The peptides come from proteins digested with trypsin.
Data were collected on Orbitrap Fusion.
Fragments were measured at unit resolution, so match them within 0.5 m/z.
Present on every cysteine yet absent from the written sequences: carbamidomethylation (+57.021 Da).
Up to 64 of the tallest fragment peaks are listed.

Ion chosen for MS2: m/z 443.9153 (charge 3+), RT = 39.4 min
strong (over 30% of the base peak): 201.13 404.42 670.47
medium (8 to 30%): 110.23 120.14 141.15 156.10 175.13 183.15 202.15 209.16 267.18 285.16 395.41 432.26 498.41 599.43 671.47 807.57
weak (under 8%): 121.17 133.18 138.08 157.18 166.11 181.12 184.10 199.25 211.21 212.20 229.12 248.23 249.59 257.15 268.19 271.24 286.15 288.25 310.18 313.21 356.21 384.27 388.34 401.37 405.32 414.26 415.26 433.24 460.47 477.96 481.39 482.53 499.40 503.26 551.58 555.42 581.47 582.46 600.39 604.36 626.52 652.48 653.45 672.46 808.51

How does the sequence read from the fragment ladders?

At charge 3+, a precursor m/z of 443.9153 gives a neutral mass of 1328.724 Da.

In the y series, reading runs from the C-terminus and begins at water plus a proton (19.018):
y1 175.13: +156.11 = R
y2 288.25: +113.12 = L/I
y3 401.37: +113.12 = L/I
y4 498.41: +97.04 = P
y5 599.43: +101.02 = T
y6 670.47: +71.04 = A
y7 807.57: +137.10 = H
Spacing between the final y ion and MH+: 522.16 = an unread stretch

Partial sequence: [522.16]HATPLLR. Mass does not tell L from I, so L stands for either.

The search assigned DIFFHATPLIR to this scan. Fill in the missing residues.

The gap of 522.16 is DIFF, calculated 522.248.
The whole peptide comes to 1328.724 Da, against 1328.724 measured.

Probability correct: 99%
Peak assignments: 201.13 -> a_2+ | 670.47 -> y_6+ | 404.42 -> y_7++ | 120.14 -> immonium F | 498.41 -> y_4+ | 599.43 -> y_5+ | 671.47 -> y_6+ 13C | 110.23 -> immonium H | 807.57 -> y_7+ | 175.13 -> y_1+ | 395.41 -> y_7-H2O++ | 600.39 -> y_5+ 13C | 477.96 -> y_8++ | 808.51 -> y_7+ 13C | 499.40 -> y_4+ 13C | 481.39 -> y_4-NH3+ | 401.37 -> y_3+ | 271.24 -> y_2-NH3+ | 229.12 -> b_2+ | 288.25 -> y_2+ | 384.27 -> y_3-NH3+ | 482.53 -> y_4-NH3+ 13C